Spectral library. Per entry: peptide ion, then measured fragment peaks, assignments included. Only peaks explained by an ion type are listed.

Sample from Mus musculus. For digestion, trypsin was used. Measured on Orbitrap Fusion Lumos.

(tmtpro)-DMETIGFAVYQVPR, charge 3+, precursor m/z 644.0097
101.071 <931> [immonium Q]
102.056 <982> [immonium E]
104.054 <359> [immonium M]
120.081 <10000> [immonium F]
136.076 <1660> [immonium Y]
175.120 <1326> [y1]
177.103 <789> [int(GF-28)]
205.099 <545> [int(GF)]
219.114 <346> [int(FA)]
255.146 <1483> [y2-17]
272.173 <1660> [y2]
276.135 <1854> [int(GFA)]
292.130 <1190> [int(YQ)]
305.215 <738> [tag ion]
371.243 <585> [y3]
391.197 <992> [int(VYQ)]
420.243 <1769> [b1]
499.302 <1354> [y4]
551.282 <1786> [b2]
652.331 <577> [a3]
662.364 <4148> [y5]
680.327 <3787> [b3]
753.384 <590> [a4]
761.436 <3171> [y6]
763.362 <2576> [b4-18]
781.370 <4802> [b4]
832.472 <2800> [y7]
894.465 <472> [b5]
951.482 <3142> [b6]
979.540 <925> [y8]
1036.562 <2551> [y9]
Estimated confidence: 99%

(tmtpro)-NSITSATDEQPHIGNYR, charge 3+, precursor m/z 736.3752
110.072 <2891> [immonium H]
175.120 <2440> [y1]
189.089 <1632> [int(TS)]
217.084 <1769> [int(TD)]
235.120 <4361> [int(PH)]
305.217 <1636> [tag ion]
380.199 <2199> [y6^2+]
506.295 <4114> [b2]
509.251 <4655> [y4]
619.378 <1821> [b3]
622.336 <4843> [y5]
720.426 <1977> [b4]
759.394 <3797> [y6]
807.459 <2246> [b5]
839.421 <1468> [y7-17]
856.446 <10000> [y7]
Estimated confidence: 99%

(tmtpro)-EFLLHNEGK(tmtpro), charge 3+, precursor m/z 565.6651
110.072 <10000> [immonium H]
120.081 <459> [immonium F]
223.157 <161> [int(LH-28)]
224.115 <108> [int(HN-28)]
251.151 <326> [int(LH)]
252.110 <772> [int(HN)]
305.216 <619> [tag ion]
363.141 <215> [int(HNE-18)]
381.153 <168> [int(HNE)]
406.263 <242> [a1]
434.259 <1875> [b1]
436.236 <244> [y5-17^2+]
444.749 <589> [y5^2+]
451.322 <655> [y1]
472.781 <306> [b5^2+]
508.344 <1937> [y2]
529.803 <233> [b6^2+]
553.334 <662> [a2]
581.328 <4634> [b2]
619.377 <327> [y3-18]
637.386 <1399> [y3]
666.416 <1149> [a3]
694.412 <5972> [b3]
751.430 <2253> [y4]
779.505 <611> [a4]
807.497 <3774> [b4]
871.469 <123> [y5-17]
888.487 <557> [y5]
1001.578 <175> [y6]
Estimated confidence: 99%

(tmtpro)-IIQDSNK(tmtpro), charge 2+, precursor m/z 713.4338
305.216 <5641> [tag ion]
390.307 <4249> [a1]
418.300 <10000> [b1]
451.323 <5442> [y1]
531.385 <3903> [b2]
652.403 <3402> [y3]
767.431 <2334> [y4]
774.464 <3183> [b4]
Estimated confidence: 98%